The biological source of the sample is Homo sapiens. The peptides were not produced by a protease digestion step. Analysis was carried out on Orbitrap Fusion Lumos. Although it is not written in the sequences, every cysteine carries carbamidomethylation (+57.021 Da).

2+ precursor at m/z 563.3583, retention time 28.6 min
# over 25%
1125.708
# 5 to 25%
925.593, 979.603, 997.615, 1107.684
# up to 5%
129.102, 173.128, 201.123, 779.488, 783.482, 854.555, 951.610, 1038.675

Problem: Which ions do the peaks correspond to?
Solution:
y7	854.555
y8 +A	925.593
y9 +L	1038.675
b2 +SL	201.123
b7	783.482
b9 +PV	979.603
y1-H2O	129.102
a2	173.128
a9	951.610
prec	1125.708

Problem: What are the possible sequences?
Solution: SLANKRLPVK (99%)

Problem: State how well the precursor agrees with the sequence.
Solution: Error -0.8 ppm vs. calculated m/z 563.3588.

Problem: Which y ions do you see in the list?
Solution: y7, y8 and y9.

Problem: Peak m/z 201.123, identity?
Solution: That's b2 at m/z 201.123, in other words the first 2 residues (SL), charge 1+.

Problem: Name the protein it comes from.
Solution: U3 small nucleolar RNA-associated protein NOL7 (NOL7, Q9UMY1), residues 213 to 222.